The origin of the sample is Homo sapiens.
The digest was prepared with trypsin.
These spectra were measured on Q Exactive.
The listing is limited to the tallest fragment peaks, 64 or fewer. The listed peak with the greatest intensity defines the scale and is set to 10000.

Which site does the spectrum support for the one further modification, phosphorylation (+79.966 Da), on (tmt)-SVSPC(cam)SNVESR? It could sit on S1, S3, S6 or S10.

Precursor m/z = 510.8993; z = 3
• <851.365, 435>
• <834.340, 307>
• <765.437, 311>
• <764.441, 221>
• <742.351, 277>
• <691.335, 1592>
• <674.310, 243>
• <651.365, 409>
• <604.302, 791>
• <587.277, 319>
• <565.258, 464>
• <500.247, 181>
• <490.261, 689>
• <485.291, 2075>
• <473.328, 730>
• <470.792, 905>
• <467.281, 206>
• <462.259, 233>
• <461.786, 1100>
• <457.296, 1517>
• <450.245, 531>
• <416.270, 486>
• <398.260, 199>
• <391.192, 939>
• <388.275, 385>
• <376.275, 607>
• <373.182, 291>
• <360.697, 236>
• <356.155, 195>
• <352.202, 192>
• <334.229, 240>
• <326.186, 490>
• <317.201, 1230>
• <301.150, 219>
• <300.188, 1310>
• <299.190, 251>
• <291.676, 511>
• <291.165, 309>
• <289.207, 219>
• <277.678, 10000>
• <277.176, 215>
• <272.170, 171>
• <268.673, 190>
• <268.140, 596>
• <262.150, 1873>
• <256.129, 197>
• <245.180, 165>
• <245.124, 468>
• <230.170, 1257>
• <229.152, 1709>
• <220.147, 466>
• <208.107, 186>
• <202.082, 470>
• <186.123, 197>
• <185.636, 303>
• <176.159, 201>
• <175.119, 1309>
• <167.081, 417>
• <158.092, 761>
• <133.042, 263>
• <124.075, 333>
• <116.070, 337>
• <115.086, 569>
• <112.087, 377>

Position of the modification: S3. Written out: (tmt)-SVS(ph)PC(cam)SNVESR. b1 at 317.201 and b2 at 416.270 can be explained by S3 but not by S1. Ion(s) y6 at 691.335 and y7 at 851.365: match for S3, no match for S6. Modification at S3 explains y2 at 262.150, y3 at 391.192 and y6 at 691.335; modification at S10 does not.

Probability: 99%
Ions assigned: y1 (175.12), y2 (262.15), y3 (391.19), y4 (490.26), y5 (604.30), y6 (691.34), y7 (851.37), b1 (317.20), b2 (416.27), y1-NH3 (158.09), y2-NH3 (245.12), y3-H2O (373.18), y5-NH3 (587.28), y6-NH3 (674.31), y7-NH3 (834.34), b2-H2O (398.26), b3-H3PO4 (485.29), b3-H2O (565.26), a1 (289.21), a2 (388.28), int SNV (301.15), Imm-R-NH3 (112.09), Imm-C(cam) (133.04), whole tag (230.17)